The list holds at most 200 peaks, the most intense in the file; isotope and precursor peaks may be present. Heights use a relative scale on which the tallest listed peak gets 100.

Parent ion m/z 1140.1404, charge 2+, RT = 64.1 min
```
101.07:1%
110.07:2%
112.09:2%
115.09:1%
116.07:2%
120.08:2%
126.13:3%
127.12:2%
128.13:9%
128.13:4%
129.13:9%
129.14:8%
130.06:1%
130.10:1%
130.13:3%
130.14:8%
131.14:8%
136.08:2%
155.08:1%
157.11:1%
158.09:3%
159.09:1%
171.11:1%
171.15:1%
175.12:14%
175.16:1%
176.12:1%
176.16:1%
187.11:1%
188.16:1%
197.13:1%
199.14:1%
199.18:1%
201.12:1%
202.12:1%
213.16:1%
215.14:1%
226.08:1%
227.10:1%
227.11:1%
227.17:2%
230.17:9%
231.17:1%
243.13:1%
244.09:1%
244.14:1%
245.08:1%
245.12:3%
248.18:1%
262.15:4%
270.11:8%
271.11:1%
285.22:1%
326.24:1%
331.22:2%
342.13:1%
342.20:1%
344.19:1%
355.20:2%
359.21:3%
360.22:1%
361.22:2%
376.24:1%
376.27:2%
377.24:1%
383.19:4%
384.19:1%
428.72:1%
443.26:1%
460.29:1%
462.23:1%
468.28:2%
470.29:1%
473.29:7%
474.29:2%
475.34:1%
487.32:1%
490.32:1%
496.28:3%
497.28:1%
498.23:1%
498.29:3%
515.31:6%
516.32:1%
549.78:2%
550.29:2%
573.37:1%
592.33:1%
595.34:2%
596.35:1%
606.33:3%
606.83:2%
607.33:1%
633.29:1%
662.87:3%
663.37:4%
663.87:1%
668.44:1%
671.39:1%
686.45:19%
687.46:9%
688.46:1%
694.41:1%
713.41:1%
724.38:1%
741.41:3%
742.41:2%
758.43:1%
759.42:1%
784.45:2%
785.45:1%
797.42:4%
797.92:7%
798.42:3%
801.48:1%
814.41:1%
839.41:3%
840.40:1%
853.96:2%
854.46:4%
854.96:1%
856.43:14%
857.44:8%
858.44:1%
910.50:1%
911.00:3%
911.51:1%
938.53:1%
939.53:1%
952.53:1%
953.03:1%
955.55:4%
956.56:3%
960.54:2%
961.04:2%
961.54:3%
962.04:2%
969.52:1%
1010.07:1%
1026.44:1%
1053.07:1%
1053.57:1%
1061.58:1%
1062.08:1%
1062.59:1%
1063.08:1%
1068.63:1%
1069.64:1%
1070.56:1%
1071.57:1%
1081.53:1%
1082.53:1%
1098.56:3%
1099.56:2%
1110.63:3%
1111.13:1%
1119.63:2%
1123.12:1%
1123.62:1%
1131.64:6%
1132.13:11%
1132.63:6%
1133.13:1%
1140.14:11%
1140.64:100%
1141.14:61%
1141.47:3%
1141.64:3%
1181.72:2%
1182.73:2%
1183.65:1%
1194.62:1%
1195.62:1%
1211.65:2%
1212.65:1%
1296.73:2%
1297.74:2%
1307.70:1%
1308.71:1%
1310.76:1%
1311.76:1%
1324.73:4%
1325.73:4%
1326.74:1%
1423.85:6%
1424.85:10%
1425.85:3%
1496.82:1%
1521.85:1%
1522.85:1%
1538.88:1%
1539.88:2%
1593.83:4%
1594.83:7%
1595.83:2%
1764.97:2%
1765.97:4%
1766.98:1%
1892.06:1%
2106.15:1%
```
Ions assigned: immonium R-NH3 112.09 | reporter ion 126.13 | reporter ion 127.12 | reporter ion 128.13 | reporter ion 128.13 | reporter ion 129.13 | reporter ion 129.14 | reporter ion 130.13 | reporter ion 130.14 | reporter ion 131.14 | internal PG 155.08 | y(1)-H2O+ 157.11 | y(1)-NH3+ 158.09 | internal VV-CO 171.15 | y(1)+ 175.12 | y(1)+ isotope 176.12 | internal VS 187.11 | internal VV 199.14 | internal LL-CO 199.18 | internal LV 213.16 | internal LE-CO 215.14 | internal PE 227.10 | internal LL 227.17 | tag ion 230.17 | tag ion isotope 231.17 | internal LE 243.13 | y(2)-H2O+ 244.14 | internal ED 245.08 | y(2)-NH3+ 245.12 | y(2)+ 262.15 | internal PGD 270.11 | internal PGD isotope 271.11 | internal LLV 326.24 | a(1)+ 331.22 | internal PED 342.13 | internal DLL 342.20 | y(3)-NH3+ 344.19 | b(1)+ 359.21 | b(1)+ isotope 360.22 | y(3)+ 361.22 | internal LPGD 383.19 | internal LPGD isotope 384.19 | y(4)-NH3+ 443.26 | y(4)+ 460.29 | a(2)+ 487.32 | internal PGDLL 496.28 | internal PGDLL isotope 497.28 | internal RPED 498.23 | b(2)-NH3+ 498.29 | b(2)+ 515.31 | b(2)+ isotope 516.32 | y(5)+ 573.37 | b(3)-NH3+ 595.34 | b(3)-NH3+ isotope 596.35 | b(9)++ 662.87 | b(9)++ isotope 663.37 | b(9)++ 2nd isotope 663.87 | y(6)-H2O+ 668.44 | y(6)+ 686.45 | y(6)+ isotope 687.46 | y(6)+ 2nd isotope 688.46 | a(4)+ 713.41 | b(4)-NH3+ 724.38 | b(4)+ 741.41 | b(4)+ isotope 742.41 | y(7)-NH3+ 784.45 | y(7)-NH3+ isotope 785.45 | b(12)++ 797.42 | b(12)++ isotope 797.92 | b(12)++ 2nd isotope 798.42 | y(7)+ 801.48 | b(5)-NH3+ 839.41 | b(5)-NH3+ isotope 840.40 | b(13)++ 853.96 | b(5)+ 856.43 | b(5)+ isotope 857.44 | b(5)+ 2nd isotope 858.44 | b(14)++ 910.50 | y(9)-NH3+ 938.53 | y(9)-NH3+ isotope 939.53 | y(17)-NH3++ 952.53 | y(17)-NH3++ isotope 953.03 | y(9)+ 955.55 | y(9)+ isotope 956.56 | b(6)+ 969.52 | y(10)+ 1068.63 | y(10)+ isotope 1069.64 | b(7)-NH3+ 1081.53 | b(7)-NH3+ isotope 1082.53 | b(7)+ 1098.56 | b(7)+ isotope 1099.56 | precursor-NH3++ 1131.64 | precursor-NH3++ isotope 1132.13 | precursor-NH3++ 2nd isotope 1132.63 | precursor-NH3++ 3rd isotope 1133.13 | precursor++ 1140.14 | y(11)+ 1181.72 | y(11)+ isotope 1182.73 | a(8)+ 1183.65 | b(8)-NH3+ 1194.62 | b(8)-NH3+ isotope 1195.62 | b(8)+ 1211.65 | b(8)+ isotope 1212.65 | a(9)+ 1296.73 | a(9)+ isotope 1297.74 | b(9)-NH3+ 1307.70 | y(12)+ 1310.76 | y(12)+ isotope 1311.76 | b(9)+ 1324.73 | b(9)+ isotope 1325.73 | b(9)+ 2nd isotope 1326.74 | y(13)+ 1423.85 | y(14)-NH3+ 1521.85 | y(14)-NH3+ isotope 1522.85 | y(14)+ 1538.88 | y(14)+ isotope 1539.88 | b(12)+ 1593.83 | b(12)+ isotope 1594.83 | b(12)+ 2nd isotope 1595.83 | y(16)+ 1764.97
Possible sequences:
1. [TMT6plex]-ERPEDLELLPGDLLVVSR (prob. 0.99)
Mods: a TMT 6/10/11-plex tag on the N-terminus | Calculated mass: 2278.2736 Da | Precursor error: -3.2 ppm | Intensity explained: 55% | Protein match: Phosphatidylinositol 3-kinase regulatory subunit beta (Pik3r2, O08908) | Protein positions: 18-35 | Species: Mus musculus | Observed mass: 2278.266 Da | Order not shown by the fragments: P3-E4, P10-G11

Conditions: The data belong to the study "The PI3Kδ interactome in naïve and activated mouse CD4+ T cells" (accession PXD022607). The material is from Mus musculus. Proteins were proteolysed with trypsin. The spectra come from Q Exactive Plus, and fragmentation was by HCD.